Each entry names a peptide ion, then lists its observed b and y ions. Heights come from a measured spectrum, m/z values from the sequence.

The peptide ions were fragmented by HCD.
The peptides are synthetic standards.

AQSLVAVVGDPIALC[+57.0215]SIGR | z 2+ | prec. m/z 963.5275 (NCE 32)
175.119	3	y1
200.103	11	b2
232.140	2	y2
287.135	11	b3
345.224	1	y3
400.219	6	b4
432.257	3	y4
499.287	6	b5
570.325	9	b6
592.287	6	y5
669.393	8	b7
705.371	5	y6
776.408	8	y7
986.545	100	y9
1101.572	12	y10
1158.594	56	y11
1257.662	50	y12
1356.730	21	y13
1427.767	32	y14
1526.836	9	y15

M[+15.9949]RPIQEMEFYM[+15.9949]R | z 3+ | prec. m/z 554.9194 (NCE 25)
175.119	10	y1
243.112	4	y3++
257.644	4	b4++
304.144	12	b2
316.647	16	y4++
321.673	55	b5++
322.154	14	y2
381.168	2	y5++
386.195	68	b6++
446.688	13	y6++
451.715	16	b7++
485.218	55	y3
514.281	59	b4
516.236	23	b8++
575.239	1	y8++
589.770	4	b9++
632.286	92	y4
642.339	41	b5
671.302	2	b10++
680.307	2	y10++
761.329	100	y5
771.382	92	b6
892.369	34	y6
902.422	18	b7
1021.412	30	y7
1031.465	14	b8
1178.533	2	b9

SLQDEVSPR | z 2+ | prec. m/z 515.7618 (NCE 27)
175.119	3	y1
201.123	42	b2
272.172	19	y2
329.182	11	b3
359.204	57	y3
415.704	40	y7++
444.209	5	b4
458.272	33	y4
472.246	6	y8++
573.251	5	b5
587.315	27	y5
672.320	3	b6
702.342	96	y6
830.400	100	y7